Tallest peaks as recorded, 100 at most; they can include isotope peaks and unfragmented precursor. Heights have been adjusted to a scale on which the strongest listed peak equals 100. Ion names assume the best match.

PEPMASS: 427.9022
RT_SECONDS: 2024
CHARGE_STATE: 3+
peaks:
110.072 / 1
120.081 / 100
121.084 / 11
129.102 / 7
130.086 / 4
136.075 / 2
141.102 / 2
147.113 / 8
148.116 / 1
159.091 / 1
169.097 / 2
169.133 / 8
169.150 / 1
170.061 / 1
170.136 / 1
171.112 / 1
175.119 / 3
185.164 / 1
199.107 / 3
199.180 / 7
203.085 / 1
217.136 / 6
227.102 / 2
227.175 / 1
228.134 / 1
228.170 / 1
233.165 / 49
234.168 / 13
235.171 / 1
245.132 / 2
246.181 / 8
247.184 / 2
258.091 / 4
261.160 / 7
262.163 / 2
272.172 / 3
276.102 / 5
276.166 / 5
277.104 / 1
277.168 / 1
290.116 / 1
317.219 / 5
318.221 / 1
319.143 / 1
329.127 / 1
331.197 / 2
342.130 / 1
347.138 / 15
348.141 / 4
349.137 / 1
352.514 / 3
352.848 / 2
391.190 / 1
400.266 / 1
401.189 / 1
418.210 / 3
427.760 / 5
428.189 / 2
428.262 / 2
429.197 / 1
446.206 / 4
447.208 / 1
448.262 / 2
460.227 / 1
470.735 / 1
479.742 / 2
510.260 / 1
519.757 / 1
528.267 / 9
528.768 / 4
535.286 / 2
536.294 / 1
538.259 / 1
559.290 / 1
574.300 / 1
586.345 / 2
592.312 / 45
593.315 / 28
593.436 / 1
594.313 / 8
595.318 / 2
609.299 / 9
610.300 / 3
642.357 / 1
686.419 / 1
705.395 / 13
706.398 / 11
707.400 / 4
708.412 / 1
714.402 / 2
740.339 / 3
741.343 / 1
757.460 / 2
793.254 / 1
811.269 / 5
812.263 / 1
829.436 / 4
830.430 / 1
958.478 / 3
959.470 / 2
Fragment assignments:
528.267,y8++
199.180,a2
829.436,y6
528.768,y8++ M+1
352.514,y8+++
272.172,y2
958.478,y7
175.119,y1
352.848,y8+++ M+1
714.402,y5
479.742,y7++
586.345,y4
227.175,b2
400.266,y3
159.091,imm(W)
470.735,y7-H2O++
519.757,y8-NH3++
Ranking:
1) LLPEDQWKPR	90%
PTMs: none; Mass error: -2.3 ppm; Intensity explained: 9%
Another precursor seems to contribute: FLGSMAVK, 2+, precursor 426.74. Ions: y1 147.113, y2 246.181, b2 261.160, y3 317.219, y4 448.262, y5 535.286, y6 592.312, y7 705.395

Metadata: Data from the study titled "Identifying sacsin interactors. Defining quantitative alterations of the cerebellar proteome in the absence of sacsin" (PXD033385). The study's record names Homo sapiens and Mus musculus. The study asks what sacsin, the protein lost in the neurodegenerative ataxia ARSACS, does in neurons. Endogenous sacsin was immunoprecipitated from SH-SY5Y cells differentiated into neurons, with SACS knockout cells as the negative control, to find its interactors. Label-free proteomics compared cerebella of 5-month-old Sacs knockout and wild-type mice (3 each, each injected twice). Sample details: strain: C57BL/6; material: cerebellum; genotype: wild type; extract: whole tissue lysate (8 M urea); method: Orbitrap Exploris 480. Digested with trypsin. These are HCD spectra.